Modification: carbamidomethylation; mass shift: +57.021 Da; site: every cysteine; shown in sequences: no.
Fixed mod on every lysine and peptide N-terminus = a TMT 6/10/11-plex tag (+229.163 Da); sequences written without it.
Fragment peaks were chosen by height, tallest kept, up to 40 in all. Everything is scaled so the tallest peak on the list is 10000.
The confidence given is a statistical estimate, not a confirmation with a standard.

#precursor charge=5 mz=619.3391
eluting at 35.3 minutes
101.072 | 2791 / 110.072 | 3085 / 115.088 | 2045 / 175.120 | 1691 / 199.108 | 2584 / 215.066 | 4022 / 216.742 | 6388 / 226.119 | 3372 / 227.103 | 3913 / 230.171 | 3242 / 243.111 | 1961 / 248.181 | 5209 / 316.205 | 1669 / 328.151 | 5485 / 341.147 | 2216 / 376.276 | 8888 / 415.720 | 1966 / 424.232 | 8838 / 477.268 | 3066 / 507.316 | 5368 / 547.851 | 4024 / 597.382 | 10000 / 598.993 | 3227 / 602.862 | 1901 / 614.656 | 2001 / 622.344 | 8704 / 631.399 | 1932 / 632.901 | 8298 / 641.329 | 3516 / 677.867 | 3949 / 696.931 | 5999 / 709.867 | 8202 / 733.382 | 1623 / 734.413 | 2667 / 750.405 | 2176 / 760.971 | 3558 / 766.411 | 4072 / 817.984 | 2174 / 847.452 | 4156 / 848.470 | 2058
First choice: VLRPQVTAVAQQNQGEAPEPQDMK
Posterior probability: 90%
Other candidates: nothing close
Modified residues: only the fixed ones
Chemical formula: C127[13C]8H224N36[15N]2O42S
Mass error: +3.3 ppm
Measured neutral mass: 3091.659 Da
Interpreted peaks: immonium Q (101.072); internal PE-CO (199.108); internal PQ (226.119); internal PE (227.103); tag ion (230.171); internal QN (243.111); internal PQD (341.147); y1 (376.276); y5-NH3 2+ (415.720); y5 2+ (424.232); y2 (507.316); b8 2+ (547.851); b9 2+ (597.382); y3 (622.344); b10 2+ (632.901); b11 2+ (696.931); y4-NH3 (733.382); y4 (750.405); b13 2+ (817.984); y5 (847.452)

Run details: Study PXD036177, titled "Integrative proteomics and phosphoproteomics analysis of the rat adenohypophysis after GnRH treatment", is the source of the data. The sample derives from Rattus norvegicus. Sample details: material: adenohypophysis; multiplexed conditions: negative control and GnRH (gonadorelin) treated. Proteins were digested with trypsin. Precursors were fragmented using HCD; instrument: Q Exactive HF.